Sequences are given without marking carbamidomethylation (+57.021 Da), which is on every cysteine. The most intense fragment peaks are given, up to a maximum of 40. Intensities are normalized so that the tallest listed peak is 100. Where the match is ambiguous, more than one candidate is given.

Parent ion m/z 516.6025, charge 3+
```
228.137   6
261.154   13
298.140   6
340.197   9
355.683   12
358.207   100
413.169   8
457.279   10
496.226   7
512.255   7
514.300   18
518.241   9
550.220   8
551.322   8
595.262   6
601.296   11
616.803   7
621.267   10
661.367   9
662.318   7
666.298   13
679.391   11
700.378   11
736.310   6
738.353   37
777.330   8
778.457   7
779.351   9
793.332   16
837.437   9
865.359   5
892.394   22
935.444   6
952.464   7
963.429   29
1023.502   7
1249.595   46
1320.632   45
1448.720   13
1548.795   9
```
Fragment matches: 261.15 y3 | 298.14 internal-APE | 340.20 y4-H2O | 358.21 y4 | 413.17 internal-PEAD | 457.28 y5 | 512.26 y10++ | 514.30 y6 | 700.38 y7 | 736.31 internal-PEADHW | 837.44 y8 | 935.44 y9-NH3 | 952.46 y9 | 1023.50 y10 | 1249.60 y12 | 1320.63 y13 | 1448.72 y14
Likeliest peptide: VKAPEADHWGVPGGK
How sure: confident
Mods: none
Calculated mass: 1546.7892 Da
Precursor error: -2.3 ppm
Intensity explained: 55%
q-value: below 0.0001
Protein: Phosphohydrolase, MutT/nudix family (CCNA_01623, A0A0H3C727)
Position in protein: 29-43
Precursor neutral mass: 1546.786 Da

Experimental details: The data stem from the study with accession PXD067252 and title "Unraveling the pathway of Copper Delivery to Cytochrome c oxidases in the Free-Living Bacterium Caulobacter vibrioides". The analysed material came from Caulobacter vibrioides NA1000. Peptides were produced with trypsin as the protease. MS/MS acquired on timsTOF Pro.